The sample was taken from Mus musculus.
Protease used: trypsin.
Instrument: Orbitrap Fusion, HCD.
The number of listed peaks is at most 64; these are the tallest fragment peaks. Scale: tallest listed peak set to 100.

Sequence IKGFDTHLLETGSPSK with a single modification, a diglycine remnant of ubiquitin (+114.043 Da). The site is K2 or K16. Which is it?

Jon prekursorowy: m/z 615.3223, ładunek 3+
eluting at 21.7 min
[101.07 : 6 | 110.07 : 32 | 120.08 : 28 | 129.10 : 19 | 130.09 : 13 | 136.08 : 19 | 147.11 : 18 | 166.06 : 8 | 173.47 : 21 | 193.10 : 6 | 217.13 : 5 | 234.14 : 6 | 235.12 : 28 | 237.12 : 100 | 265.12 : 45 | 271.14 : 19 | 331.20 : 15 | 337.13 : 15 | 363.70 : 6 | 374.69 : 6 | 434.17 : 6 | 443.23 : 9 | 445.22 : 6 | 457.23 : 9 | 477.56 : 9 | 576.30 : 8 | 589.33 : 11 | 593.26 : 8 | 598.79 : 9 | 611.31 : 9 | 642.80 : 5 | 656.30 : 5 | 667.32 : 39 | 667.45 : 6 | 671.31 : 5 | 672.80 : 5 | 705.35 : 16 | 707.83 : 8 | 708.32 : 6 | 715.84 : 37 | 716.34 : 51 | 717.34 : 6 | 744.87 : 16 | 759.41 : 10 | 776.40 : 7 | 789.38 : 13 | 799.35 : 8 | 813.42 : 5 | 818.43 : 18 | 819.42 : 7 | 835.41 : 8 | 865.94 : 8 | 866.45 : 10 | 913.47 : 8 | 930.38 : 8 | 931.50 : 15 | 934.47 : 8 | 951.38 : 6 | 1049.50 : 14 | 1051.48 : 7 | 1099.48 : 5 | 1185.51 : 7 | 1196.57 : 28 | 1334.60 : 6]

The position is K2, as in IK[GG]GFDTHLLETGSPSK. The site that agrees with y1+ at 147.11, y14++ at 744.87 and y8+ at 818.43 is K2 and not K16.

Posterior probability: 99%
What each peak is:
ion	m/z
y1+	147.11
y2+	234.14
y3+	331.20
y6+	576.30
y7+	705.35
y8+	818.43
y9+	931.50
y14++	744.87
y15++	865.94
b6+	776.40
b7+	913.47
b7++	457.23
y1-H2O+	129.10
y1-NH3+	130.09
immonium H	110.07
immonium F	120.08